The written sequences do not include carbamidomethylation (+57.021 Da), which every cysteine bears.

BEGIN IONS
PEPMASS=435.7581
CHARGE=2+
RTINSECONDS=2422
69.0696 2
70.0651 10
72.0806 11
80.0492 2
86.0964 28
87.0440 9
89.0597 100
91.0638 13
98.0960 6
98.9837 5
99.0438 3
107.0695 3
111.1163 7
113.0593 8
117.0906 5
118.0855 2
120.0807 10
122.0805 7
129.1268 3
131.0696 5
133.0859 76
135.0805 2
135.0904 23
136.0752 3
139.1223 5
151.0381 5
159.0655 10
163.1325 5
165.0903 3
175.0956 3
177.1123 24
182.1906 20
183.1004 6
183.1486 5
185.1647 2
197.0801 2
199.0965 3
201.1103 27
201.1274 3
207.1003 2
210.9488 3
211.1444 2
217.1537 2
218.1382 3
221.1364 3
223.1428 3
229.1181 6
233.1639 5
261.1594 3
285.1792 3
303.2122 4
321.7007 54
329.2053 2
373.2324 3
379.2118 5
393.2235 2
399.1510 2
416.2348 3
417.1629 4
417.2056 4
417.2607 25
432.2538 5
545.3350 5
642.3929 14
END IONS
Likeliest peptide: LDPIEKR [75%] / another sequence or form [25%]
Fragment annotation: 321.7007 is y5²⁺ | 86.0964 is imm L/I | 642.3929 is y5 | 70.0651 is imm P | 229.1181 is b2 | 432.2538 is y3 | 545.3350 is y4 | 379.2118 is y6²⁺ | 303.2122 is y2

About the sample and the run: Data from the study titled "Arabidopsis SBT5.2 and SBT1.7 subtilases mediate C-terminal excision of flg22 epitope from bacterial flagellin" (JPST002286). The protease here was trypsin. Instrument = Q Exactive; fragmentation = HCD.